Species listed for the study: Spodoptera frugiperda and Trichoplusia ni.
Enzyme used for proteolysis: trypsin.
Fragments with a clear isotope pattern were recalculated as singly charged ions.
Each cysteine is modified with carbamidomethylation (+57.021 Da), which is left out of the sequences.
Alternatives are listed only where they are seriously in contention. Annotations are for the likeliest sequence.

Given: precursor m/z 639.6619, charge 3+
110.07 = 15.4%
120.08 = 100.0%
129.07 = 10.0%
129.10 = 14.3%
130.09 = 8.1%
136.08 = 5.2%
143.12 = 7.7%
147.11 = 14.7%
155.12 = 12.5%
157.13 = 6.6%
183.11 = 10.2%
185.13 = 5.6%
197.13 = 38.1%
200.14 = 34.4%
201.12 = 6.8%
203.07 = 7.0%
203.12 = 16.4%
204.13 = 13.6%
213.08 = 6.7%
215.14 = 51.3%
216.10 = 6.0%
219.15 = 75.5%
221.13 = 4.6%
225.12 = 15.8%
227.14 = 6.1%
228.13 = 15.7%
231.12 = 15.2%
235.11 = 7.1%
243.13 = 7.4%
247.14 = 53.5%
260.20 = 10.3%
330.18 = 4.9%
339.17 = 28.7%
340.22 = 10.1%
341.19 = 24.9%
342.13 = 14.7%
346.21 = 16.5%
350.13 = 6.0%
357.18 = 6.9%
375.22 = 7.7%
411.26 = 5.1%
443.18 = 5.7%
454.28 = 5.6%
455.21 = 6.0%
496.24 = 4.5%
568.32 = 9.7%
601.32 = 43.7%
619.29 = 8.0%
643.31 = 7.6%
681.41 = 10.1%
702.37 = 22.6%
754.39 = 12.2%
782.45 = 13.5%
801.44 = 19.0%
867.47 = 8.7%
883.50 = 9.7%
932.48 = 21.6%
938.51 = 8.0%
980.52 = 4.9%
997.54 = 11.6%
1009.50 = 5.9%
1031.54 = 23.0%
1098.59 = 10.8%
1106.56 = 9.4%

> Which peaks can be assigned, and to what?
147.11: y1 +K
204.13: y2 +G
341.19: y3 +H
454.28: y4 +I
568.32: y5 +N
681.41: y6 +L
782.45: y7 +T
883.50: y8 +T
997.54: y9 +N
1098.59: y10 +T
243.13: b2 +EI
357.18: b3 +N
129.10: y1-18
130.09: y1-17
980.52: y9-17
225.12: b2-18
339.17: b3-18
215.14: a2
350.13: int(SDF)
110.07: Imm-H
120.08: Imm-F

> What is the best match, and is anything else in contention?
EINISDFTNTTLNIHGK (99%)

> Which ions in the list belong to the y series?
y1, y2, y3, y4, y5, y6, y7, y8, y9 and y10.

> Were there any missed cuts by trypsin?
Missed sites: 0.

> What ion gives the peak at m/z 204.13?
You are looking at y2 at m/z 204.13, which corresponds to the last 2 residues (GK), charge 1+.

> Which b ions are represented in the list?
b2 and b3.